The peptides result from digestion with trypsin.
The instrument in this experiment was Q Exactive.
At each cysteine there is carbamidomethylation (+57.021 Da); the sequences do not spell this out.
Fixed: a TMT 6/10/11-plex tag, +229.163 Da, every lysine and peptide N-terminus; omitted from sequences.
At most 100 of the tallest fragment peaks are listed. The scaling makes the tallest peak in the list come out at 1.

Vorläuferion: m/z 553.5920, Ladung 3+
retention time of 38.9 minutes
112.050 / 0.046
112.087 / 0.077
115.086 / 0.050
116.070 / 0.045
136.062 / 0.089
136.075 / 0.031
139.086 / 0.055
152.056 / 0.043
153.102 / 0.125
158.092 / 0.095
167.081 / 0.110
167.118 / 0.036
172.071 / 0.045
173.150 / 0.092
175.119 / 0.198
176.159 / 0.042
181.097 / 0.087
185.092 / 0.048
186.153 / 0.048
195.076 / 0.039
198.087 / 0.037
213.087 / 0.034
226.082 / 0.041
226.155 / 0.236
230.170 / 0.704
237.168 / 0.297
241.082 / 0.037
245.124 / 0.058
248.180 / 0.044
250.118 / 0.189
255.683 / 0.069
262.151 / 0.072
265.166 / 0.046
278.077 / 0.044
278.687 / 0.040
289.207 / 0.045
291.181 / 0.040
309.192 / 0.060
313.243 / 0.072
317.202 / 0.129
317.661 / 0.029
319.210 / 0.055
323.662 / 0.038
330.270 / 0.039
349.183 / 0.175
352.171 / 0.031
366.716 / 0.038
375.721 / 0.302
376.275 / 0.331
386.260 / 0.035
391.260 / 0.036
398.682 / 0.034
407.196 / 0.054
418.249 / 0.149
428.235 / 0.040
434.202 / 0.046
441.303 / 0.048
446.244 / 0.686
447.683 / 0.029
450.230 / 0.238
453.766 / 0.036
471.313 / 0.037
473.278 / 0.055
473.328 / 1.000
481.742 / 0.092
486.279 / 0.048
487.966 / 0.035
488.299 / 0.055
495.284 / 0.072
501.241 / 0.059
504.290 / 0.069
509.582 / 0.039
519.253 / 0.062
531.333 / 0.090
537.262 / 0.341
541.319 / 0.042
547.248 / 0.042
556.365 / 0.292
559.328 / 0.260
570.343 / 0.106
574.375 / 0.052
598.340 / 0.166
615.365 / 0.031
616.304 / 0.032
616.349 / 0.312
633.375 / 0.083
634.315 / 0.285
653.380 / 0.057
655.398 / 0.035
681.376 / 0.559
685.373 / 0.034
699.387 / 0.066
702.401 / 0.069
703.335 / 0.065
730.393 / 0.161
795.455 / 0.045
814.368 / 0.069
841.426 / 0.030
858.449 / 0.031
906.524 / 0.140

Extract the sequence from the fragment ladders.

Precursor: m/z 553.5920; charge: 3+; neutral mass: 1657.754 Da.

With water plus a proton (19.018) as the starting point, the y ladder from the C-terminus reads:
y1 175.119: +156.101 = R
y2 262.151: +87.032 = S
y3 349.183: +87.032 = S
y4 450.230: +101.047 = T
y5 537.262: +87.032 = S
y6 634.315: +97.053 = P
What is left from the last y ion to MH+: 1024.45 = a stretch of undetermined residues

Reading the b ions from the N-terminus, with a proton (1.007) as the start:
b1 317.202: +316.195 = S with the terminal +229.16
b2 446.244: +129.042 = E
b3 559.328: +113.084 = L/I
b4 616.349: +57.021 = G
b5 730.393: +114.044 = N
b6 858.449: +128.056 = Q

Joining the ladders at b 858.449 and y 634.315: 167.00 = S(+79.97)

Match: SELGNQS(+79.97)PSTSSR, calculated mass 1657.751 Da. Caveat: nothing in these steps tells L from I.

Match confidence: 99%
Annotated peaks: 230.170: intact tag, 446.244: b2+, 537.262: y5+, 616.349: b4+, 634.315: y6+, 559.328: b3+, 450.230: y4+, 175.119: y1+, 349.183: y3+, 598.340: b4-H2O+, 730.393: b5+, 418.249: a2+, 317.202: b1+, 158.092: y1-NH3+, 531.333: a3+, 112.087: R-NH3 immonium, 262.151: y2+, 702.401: a5+, 703.335: y7-H3PO4+, 519.253: y5-H2O+, 245.124: y2-NH3+, 289.207: a1+, 541.319: b3-H2O+, 428.235: b2-H2O+, 616.304: y6-H2O+, 858.449: b6+, 352.171: y7-H3PO4++, 841.426: b6-NH3+, 317.661: y6++